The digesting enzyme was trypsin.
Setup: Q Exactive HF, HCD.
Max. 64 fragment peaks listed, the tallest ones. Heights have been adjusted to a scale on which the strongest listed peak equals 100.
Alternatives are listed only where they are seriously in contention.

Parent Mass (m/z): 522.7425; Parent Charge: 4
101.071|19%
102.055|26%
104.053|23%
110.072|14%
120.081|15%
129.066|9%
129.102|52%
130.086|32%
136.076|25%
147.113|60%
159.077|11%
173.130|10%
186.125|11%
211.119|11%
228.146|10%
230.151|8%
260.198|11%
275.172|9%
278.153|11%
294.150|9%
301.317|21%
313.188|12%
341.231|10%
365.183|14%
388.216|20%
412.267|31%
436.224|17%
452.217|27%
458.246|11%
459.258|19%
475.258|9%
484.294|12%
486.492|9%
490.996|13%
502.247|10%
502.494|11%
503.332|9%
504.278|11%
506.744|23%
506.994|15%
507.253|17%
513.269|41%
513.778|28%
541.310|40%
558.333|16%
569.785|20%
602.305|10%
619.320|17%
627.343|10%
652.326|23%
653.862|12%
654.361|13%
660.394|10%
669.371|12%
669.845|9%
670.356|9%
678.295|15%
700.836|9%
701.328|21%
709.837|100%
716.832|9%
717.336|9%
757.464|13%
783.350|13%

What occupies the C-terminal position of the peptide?
Lysine, K.

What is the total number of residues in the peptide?
18 residues.

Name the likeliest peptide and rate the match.
  ARLAEQAERYDDM[Oxidation]ASAM[Oxidation]K, 99%

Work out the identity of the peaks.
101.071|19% immonium Q
102.055|26% immonium E
104.053|23% immonium M
110.072|14% unknown
120.081|15% unknown
129.066|9% unknown
129.102|52% y1-H2O
130.086|32% y1-NH3
136.076|25% immonium Y
147.113|60% y1
159.077|11% int. AS
173.130|10% unknown
186.125|11% unknown
211.119|11% b2-NH3
228.146|10% b2
230.151|8% y2-CH4SO
260.198|11% unknown
275.172|9% unknown
278.153|11% unknown
294.150|9% y2
301.317|21% unknown
313.188|12% unknown
341.231|10% b3
365.183|14% y3
388.216|20% unknown
412.267|31% b4
436.224|17% unknown
452.217|27% y4
458.246|11% unknown
459.258|19% y5-CH4SO
475.258|9% unknown
484.294|12% unknown
486.492|9% unknown
490.996|13% unknown
502.247|10% unknown
502.494|11% unknown
503.332|9% unknown
504.278|11% b9-H2O²⁺
506.744|23% prec-CH4SO⁴⁺
506.994|15% prec-CH4SO⁴⁺ iso1
507.253|17% unknown
513.269|41% b9²⁺
513.778|28% unknown
541.310|40% b5
558.333|16% unknown
569.785|20% unknown
602.305|10% unknown
619.320|17% unknown
627.343|10% unknown
652.326|23% b11²⁺
653.862|12% unknown
654.361|13% unknown
660.394|10% unknown
669.371|12% b6
669.845|9% unknown
670.356|9% unknown
678.295|15% unknown
700.836|9% b12-H2O²⁺
701.328|21% b12-NH3²⁺
709.837|100% b12²⁺
716.832|9% unknown
717.336|9% unknown
757.464|13% unknown
783.350|13% b13²⁺

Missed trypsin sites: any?
The chain stayed uncut after R2 and R9, which makes 2.

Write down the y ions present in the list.
y1, y2, y3 and y4.

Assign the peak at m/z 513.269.
The peak at m/z 513.269 is b9²⁺: the first 9 residues (ARLAEQAER), charge 2+.

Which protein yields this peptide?
14-3-3 protein eta (Ywhah, P68510), residues 11 to 28.